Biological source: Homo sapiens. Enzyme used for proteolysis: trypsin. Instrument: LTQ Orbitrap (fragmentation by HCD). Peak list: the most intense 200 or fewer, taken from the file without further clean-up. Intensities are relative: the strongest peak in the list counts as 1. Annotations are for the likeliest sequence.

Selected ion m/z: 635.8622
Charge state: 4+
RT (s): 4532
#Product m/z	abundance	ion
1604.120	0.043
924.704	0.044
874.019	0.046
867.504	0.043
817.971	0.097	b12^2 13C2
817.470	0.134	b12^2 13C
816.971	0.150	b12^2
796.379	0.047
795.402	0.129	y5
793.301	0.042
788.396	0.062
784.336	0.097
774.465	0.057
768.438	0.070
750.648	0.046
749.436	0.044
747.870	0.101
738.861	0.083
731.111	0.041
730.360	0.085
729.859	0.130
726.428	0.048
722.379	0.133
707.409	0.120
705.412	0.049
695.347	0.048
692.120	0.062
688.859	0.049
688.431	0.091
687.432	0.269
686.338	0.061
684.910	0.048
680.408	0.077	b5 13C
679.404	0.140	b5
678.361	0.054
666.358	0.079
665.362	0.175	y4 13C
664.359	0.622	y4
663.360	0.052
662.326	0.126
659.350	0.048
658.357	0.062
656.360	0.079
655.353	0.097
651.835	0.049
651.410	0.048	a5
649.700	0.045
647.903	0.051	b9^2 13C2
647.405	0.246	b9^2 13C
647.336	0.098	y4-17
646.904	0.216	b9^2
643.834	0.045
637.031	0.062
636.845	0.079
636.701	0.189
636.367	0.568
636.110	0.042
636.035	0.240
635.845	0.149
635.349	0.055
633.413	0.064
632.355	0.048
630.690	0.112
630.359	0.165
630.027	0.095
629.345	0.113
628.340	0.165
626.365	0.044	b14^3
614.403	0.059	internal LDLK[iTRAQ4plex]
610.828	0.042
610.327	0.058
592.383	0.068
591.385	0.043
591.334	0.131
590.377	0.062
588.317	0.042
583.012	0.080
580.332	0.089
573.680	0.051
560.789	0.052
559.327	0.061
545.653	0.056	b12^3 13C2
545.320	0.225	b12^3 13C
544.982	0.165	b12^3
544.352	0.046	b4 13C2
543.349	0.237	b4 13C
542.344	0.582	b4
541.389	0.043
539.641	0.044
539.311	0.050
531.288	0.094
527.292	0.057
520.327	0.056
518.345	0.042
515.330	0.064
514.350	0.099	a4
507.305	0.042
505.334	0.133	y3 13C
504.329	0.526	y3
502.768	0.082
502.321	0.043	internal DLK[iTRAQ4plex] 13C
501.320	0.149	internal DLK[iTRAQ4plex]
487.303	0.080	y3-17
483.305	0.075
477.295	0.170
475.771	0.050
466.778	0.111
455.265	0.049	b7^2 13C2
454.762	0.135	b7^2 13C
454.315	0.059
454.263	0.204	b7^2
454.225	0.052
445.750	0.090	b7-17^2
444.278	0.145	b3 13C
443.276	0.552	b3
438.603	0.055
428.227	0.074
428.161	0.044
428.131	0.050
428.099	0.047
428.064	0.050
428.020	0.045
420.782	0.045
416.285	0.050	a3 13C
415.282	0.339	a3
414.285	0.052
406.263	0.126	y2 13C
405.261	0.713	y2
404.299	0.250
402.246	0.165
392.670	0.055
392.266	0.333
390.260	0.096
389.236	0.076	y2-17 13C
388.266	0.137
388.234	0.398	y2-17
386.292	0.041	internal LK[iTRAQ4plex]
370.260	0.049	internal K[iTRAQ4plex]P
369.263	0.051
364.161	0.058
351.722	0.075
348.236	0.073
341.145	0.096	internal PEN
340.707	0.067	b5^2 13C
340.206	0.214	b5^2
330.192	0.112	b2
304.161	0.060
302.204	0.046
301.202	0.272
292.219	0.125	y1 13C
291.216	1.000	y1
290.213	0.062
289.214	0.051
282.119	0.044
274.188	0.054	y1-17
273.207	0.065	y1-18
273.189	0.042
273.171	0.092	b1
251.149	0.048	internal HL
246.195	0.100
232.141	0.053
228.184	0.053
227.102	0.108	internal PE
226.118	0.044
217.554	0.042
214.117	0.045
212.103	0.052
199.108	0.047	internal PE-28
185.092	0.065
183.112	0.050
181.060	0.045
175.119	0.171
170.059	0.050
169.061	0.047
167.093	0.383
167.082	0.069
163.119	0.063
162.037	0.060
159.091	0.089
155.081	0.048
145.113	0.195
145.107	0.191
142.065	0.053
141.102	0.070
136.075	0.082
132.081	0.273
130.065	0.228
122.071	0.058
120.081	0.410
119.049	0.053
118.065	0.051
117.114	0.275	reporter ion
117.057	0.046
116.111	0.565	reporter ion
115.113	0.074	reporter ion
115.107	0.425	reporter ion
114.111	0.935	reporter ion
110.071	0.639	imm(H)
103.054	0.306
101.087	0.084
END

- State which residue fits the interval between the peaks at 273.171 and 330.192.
  Gap 57.021: glycine (G), residue mass 57.021.

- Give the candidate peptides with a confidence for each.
  #1 [iTRAQ4plex]-QGIVHLDLK[iTRAQ4plex]PENIMC[Carbamidomethyl]VNK[iTRAQ4plex], 0.90

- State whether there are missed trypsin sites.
  None present.

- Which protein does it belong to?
  Myosin light chain kinase, smooth muscle (MYLK, Q15746), residues 1579 to 1596.

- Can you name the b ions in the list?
  b1, b2, b3, b4, b5, b7, b9, b12 and b14.

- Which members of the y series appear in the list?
  y1, y2, y3, y4 and y5.